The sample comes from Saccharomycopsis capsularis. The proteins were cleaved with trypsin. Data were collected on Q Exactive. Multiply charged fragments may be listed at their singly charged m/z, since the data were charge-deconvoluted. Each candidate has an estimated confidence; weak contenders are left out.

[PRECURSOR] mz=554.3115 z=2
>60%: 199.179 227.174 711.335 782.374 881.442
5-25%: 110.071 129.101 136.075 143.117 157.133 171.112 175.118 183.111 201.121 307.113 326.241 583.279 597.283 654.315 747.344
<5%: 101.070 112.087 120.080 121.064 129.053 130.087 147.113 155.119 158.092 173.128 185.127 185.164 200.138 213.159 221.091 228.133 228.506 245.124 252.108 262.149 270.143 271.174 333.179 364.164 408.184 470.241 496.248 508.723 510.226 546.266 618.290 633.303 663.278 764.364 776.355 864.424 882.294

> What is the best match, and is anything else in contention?
1. IIVAGASAYSR (99%)

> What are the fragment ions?
R-NH3 immonium at 112.087, Y immonium at 136.075, VA-CO internal at 143.117, y1-NH3 at 158.092, VA internal at 171.112, y1 at 175.118, IV-CO internal at 185.164, a2 at 199.179, IV internal at 213.159, b2 at 227.174, VAG internal at 228.133, y2-NH3 at 245.124, y2 at 262.149, b3 at 326.241, y3-NH3 at 408.184, y4 at 496.248, y5 at 583.279, y6 at 654.315, y7 at 711.335, y8-H2O at 764.364, y8 at 782.374, y9 at 881.442